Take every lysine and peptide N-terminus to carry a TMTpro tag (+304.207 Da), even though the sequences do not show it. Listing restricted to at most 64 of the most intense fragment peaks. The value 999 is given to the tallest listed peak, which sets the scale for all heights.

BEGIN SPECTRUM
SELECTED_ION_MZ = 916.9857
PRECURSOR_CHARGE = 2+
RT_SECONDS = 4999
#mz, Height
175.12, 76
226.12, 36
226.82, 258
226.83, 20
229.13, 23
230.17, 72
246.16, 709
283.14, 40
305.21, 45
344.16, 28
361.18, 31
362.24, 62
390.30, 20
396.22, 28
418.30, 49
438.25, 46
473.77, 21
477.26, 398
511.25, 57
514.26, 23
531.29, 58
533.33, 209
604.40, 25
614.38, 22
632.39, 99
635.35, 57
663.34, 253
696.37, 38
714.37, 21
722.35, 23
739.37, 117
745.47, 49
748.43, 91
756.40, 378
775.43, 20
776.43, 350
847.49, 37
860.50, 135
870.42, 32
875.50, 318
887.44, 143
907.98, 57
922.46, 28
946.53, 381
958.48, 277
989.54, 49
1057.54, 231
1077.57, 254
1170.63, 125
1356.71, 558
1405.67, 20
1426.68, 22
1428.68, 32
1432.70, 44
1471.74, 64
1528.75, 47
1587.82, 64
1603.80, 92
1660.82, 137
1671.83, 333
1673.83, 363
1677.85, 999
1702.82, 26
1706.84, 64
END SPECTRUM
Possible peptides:
1) GDWLVAMPQGLDAR (99%)
Formula: C75[13C]7H130N20[15N]2O23S
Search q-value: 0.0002
Stretches of unproven order: P8-Q9, G10-L11
Peak annotations: y1+ +R at 175.12 | y2+ +A at 246.16 | y3+ +D at 361.18 | y5+ +GL at 531.29 | y7+ +PQ at 756.40 | y8+ +M at 887.44 | y9+ +A at 958.48 | y10+ +V at 1057.54 | y11+ +L at 1170.63 | y12+ +W at 1356.71 | y13+ +D at 1471.74 | b1+ +G at 362.24 | b2+ +D at 477.26 | b3+ +W at 663.34 | b4+ +L at 776.43 | b5+ +V at 875.50 | b6+ +A at 946.53 | b7+ +M at 1077.57 | b12+ at 1587.82 | y2-NH3+ at 229.13 | y3-NH3+ at 344.16 | y5-NH3+ at 514.26 | y7-NH3+ at 739.37 | y8-NH3+ at 870.42 | a3+ at 635.35 | a4+ at 748.43 | prec-H2O++ at 907.98 | int PQ at 226.12 | int PQG at 283.14 | int PQGL at 396.22 | int PQGLD at 511.25 | intact tag at 305.21

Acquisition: The sample was digested using trypsin. Note that the instrument was Orbitrap Fusion Lumos.